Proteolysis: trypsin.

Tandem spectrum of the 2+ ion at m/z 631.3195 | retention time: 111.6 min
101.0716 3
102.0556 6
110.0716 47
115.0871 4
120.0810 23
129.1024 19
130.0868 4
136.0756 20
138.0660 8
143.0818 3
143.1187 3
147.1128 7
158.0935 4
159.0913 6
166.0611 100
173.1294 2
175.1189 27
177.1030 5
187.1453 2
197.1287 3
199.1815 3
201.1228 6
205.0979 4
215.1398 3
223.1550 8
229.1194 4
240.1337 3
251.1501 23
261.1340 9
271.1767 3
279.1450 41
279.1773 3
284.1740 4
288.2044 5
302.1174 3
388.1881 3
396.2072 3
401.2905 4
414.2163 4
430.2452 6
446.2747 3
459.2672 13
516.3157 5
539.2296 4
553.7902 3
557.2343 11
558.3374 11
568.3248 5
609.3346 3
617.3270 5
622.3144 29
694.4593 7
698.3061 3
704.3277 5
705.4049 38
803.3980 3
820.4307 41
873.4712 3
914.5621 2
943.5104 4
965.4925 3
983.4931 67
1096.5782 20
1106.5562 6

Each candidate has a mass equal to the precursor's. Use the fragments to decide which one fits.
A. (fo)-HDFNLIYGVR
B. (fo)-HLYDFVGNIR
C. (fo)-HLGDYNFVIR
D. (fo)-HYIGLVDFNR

Answer: B

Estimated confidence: probable
Peaks accounted for: 175.1189: y1 | 288.2044: y2 | 459.2672: y4 | 558.3374: y5 | 705.4049: y6 | 820.4307: y7 | 983.4931: y8 | 1096.5782: y9 | 166.0611: b1 | 279.1450: b2 | 557.2343: b4 | 158.0935: y1-NH3 | 271.1767: y2-NH3 | 803.3980: y7-NH3 | 965.4925: y8-H2O | 261.1340: b2-H2O | 539.2296: b4-H2O | 138.0660: a1 | 251.1501: a2 | 414.2163: a3 | 622.3144: p-H2O(2+) | 110.0716: Imm-H | 120.0810: Imm-F | 136.0756: Imm-Y